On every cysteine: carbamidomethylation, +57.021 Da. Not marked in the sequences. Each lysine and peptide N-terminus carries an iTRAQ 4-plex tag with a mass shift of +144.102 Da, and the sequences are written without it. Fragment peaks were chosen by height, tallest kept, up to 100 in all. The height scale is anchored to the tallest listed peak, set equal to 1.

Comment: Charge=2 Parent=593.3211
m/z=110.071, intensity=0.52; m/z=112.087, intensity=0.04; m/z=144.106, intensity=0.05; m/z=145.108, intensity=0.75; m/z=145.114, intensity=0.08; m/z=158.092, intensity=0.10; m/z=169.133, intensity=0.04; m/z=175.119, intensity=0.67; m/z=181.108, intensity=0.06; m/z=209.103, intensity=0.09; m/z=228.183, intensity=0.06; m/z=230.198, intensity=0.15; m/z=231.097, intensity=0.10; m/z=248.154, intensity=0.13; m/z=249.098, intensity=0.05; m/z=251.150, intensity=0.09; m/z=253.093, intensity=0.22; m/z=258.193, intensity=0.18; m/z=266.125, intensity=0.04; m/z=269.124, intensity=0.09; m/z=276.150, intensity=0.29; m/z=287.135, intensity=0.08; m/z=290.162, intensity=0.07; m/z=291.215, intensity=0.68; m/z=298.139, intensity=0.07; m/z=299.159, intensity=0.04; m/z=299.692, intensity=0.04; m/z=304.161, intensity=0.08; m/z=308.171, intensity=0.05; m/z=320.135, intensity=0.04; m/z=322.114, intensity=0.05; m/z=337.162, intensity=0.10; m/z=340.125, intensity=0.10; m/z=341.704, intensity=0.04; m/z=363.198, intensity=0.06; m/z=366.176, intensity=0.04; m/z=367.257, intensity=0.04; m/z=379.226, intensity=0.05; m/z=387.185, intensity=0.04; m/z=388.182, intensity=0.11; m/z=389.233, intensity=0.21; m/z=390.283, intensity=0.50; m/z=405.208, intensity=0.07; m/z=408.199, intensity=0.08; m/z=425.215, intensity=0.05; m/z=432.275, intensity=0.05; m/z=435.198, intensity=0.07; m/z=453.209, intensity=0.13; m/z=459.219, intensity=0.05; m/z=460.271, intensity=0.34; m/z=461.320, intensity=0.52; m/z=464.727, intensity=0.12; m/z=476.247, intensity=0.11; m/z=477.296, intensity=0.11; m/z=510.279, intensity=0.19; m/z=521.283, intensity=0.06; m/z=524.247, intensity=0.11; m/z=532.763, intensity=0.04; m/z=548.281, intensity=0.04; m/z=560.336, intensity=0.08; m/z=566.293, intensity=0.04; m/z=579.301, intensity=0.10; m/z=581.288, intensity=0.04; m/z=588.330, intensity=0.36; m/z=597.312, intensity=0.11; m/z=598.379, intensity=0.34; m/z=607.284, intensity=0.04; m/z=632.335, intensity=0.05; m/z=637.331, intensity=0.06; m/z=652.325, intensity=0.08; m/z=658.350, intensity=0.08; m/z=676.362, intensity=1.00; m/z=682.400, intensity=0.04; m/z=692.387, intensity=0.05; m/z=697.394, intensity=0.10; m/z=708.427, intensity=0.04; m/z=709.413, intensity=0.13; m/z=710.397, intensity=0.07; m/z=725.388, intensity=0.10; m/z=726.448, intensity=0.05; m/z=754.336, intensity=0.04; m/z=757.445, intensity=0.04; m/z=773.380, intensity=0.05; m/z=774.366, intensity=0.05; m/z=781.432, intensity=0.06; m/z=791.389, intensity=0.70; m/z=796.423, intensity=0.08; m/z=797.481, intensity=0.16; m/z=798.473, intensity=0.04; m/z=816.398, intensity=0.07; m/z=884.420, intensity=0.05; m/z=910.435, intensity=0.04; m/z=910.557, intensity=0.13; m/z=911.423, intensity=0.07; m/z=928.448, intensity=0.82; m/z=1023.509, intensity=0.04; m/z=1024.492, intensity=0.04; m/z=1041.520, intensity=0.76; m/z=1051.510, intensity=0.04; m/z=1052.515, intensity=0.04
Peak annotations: 175.119 -> y1, 304.161 -> y2, 405.208 -> y3, 476.247 -> y4, 676.362 -> y6, 791.389 -> y7, 928.448 -> y8, 464.727 -> y8(2+), 258.193 -> b1, 510.279 -> b3, 597.312 -> b4, 299.159 -> b4(2+), 710.397 -> b5, 781.432 -> b6, 158.092 -> y1-17, 287.135 -> y2-17, 388.182 -> y3-17, 459.219 -> y4-17, 658.350 -> y6-18, 773.380 -> y7-18, 774.366 -> y7-17, 910.435 -> y8-18, 911.423 -> y8-17, 579.301 -> b4-18, 692.387 -> b5-18, 230.198 -> a1, 367.257 -> a2, 682.400 -> a5, 322.114 -> internal HDS-18, 340.125 -> internal HDS, 387.185 -> internal DSLA, 453.209 -> internal HDSL, 110.071 -> immonium H, 112.087 -> immonium R-17, 145.108 -> whole tag
ID: LHDSLATER, probability 99%
Mods: only the fixed ones | Chemical formula: C47[13C]3H84N15[15N]O17 | Theoretical neutral mass: 1184.6271 Da | Error: +0.4 ppm | Matched intensity: 47% | Cleavages seen: 8 of 8 | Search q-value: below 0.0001 | Protein: Signal peptidase complex subunit 2 (Spcs2, Q9CYN2) | Location: 215-223 | Organism: Mus musculus

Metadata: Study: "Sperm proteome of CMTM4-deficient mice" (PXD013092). Source species: Mus musculus. Experimental condition: material: sperm; itraq mix: Cmtm4 knockout and wild type. Proteins were cut into peptides with trypsin. Instrument = Q Exactive.